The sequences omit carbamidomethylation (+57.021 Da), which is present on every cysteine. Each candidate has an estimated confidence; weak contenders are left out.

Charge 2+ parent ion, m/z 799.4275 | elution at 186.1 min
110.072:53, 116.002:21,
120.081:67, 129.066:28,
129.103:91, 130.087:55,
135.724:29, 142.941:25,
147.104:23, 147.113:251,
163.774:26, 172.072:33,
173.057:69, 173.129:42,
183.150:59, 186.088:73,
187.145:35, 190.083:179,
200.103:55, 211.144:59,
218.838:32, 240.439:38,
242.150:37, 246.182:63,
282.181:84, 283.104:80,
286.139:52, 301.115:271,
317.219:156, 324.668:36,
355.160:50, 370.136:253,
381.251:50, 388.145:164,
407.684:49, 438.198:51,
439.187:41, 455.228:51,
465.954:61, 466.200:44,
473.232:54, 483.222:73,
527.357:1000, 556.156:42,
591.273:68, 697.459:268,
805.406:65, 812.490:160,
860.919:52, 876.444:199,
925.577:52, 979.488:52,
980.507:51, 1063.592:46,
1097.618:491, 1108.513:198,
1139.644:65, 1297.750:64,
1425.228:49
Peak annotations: 147.113 = y1, 246.182 = y2, 317.219 = y3, 527.357 = y5, 697.459 = y7, 812.490 = y8, 925.577 = y9, 1097.618 = y11, 1297.750 = y13, 173.057 = b2, 301.115 = b3, 388.145 = b4, 129.103 = y1-H2O, 130.087 = y1-NH3, 283.104 = b3-H2O, 370.136 = b4-H2O, 483.222 = b5-H2O, 183.150 = int(IP-CO), 186.088 = int(GQ), 211.144 = int(IP), 282.181 = int(PIA), 286.139 = int(LGD), 381.251 = int(GIPI)
Proposed peptide: N(+0.98)GQSLGDLDGIPIAVK (fairly high, 95%)
Molecular formula: C69H116N18O25 | Theoretical neutral mass: 1596.8359 Da | Precursor error: +2.8 ppm | Matched intensity: 66% | Protein match: Glutamyl-tRNA(Gln) amidotransferase subunit A, mitochondrial (QRSL1, Q9H0R6) | Protein positions: 61-76 | Species: Homo sapiens | Residues the ladder does not order: N1-G2, G6-D7, G10-I11, P12-I13

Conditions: The sample was obtained from Homo sapiens. The sample: strain: HEK293T; material: cells; method: Q Exactive, data-dependent MS/MS. The enzyme used for digestion was trypsin. Frag. method: HCD.